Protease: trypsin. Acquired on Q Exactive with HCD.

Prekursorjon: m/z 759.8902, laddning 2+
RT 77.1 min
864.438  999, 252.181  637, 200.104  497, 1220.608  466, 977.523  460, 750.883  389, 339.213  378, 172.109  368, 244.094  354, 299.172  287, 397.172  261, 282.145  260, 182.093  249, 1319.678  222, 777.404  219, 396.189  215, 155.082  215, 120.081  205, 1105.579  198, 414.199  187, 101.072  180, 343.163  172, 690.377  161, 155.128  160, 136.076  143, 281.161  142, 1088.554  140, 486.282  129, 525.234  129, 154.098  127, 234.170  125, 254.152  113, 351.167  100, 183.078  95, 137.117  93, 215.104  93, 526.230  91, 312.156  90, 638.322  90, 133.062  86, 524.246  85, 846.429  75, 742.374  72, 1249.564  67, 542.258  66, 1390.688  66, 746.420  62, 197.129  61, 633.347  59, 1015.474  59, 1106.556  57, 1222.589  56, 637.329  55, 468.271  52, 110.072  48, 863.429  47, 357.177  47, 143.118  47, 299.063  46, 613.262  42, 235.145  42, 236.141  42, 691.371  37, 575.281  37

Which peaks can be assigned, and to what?
mz,ion
155.13,y1 +K[Label:13C(6)15N(2)]
252.18,y2 +P
339.21,y3 +S
486.28,y4 +F
633.35,y5 +F
690.38,y6 +G
777.40,y7 +S
864.44,y8 +S
977.52,y9 +I
1105.58,y10 +Q
1220.61,y11 +D
1319.68,y12 +V
200.10,b2 +QA
299.17,b3 +V
414.20,b4 +D
542.26,b5 +Q
742.37,b7 +IS
137.12,y1-H2O
234.17,y2-H2O
468.27,y4-H2O
846.43,y8-H2O
1088.55,y10-NH3
182.09,b2-H2O
183.08,b2-NH3
281.16,b3-H2O
282.15,b3-NH3
396.19,b4-H2O
397.17,b4-NH3
524.25,b5-H2O
525.23,b5-NH3
637.33,b6-H2O
638.32,b6-NH3
101.07,a1
172.11,a2
750.88,parent-H2O^2
215.10,internal VD
244.09,internal DQ
343.16,internal VDQ
357.18,internal DQI
120.08,F immonium

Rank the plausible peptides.
QAVDQISSGFFSPK[Label:13C(6)15N(2)] - confident, 99%